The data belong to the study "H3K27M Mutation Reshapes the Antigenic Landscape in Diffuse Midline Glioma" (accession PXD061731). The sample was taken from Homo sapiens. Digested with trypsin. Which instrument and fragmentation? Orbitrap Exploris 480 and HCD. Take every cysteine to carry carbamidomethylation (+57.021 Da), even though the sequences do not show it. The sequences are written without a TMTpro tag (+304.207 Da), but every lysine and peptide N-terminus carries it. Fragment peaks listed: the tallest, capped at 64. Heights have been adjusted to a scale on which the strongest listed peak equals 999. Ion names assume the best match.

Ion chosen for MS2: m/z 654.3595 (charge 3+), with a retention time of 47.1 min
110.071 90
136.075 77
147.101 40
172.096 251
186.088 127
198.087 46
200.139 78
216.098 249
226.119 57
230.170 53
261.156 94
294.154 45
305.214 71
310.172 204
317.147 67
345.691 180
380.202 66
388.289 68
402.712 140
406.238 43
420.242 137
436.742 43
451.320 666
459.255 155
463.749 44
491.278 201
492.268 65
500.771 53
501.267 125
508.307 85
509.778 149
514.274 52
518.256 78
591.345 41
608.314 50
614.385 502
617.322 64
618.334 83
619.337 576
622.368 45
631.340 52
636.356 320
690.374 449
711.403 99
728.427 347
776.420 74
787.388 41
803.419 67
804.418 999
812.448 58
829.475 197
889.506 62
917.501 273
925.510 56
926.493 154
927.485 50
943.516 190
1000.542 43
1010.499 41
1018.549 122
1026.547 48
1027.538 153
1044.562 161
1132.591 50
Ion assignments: y1 +K (451.320), y2 +Y (614.385), y3 +N (728.427), y4 +T (829.475), y5 +N (943.516), y6 +T (1044.562), y8(2+) +NI (636.356), b1 +D (420.242), b2 +A (491.278), b3 +Q (619.337), b4 +A (690.374), b5 +N (804.418), b6 +I (917.501), b7 +T (1018.549), b8 +N (1132.591), y3-NH3 (711.403), y4-NH3 (812.448), y4-H2O(2+) (406.238), y5-H2O (925.510), y5-NH3 (926.493), y5-NH3(2+) (463.749), y6-H2O (1026.547), y6-NH3 (1027.538), y6-NH3(2+) (514.274), b5-NH3 (787.388), b7-H2O (1000.542), a3 (591.345), a5 (776.420), a6 (889.506), AN internal (186.088), TN-H2O internal (198.087), TN internal (216.098), TNT internal (317.147), Y immonium (136.075), intact tag (305.214), y5-NH3+i (927.485)
Sequences that fit:
1. DAQANITNTNYK (very high, 99%)
Modified residues: only the fixed ones | Formula: C72[13C]14H139N19[15N]4O28 | Precursor mass error: +2.8 ppm | Matched intensity: 73% | From protein: Nebulin (NEB, P20929) | Location: 2127-2138 | Taxon: Homo sapiens | Order not shown by the fragments: none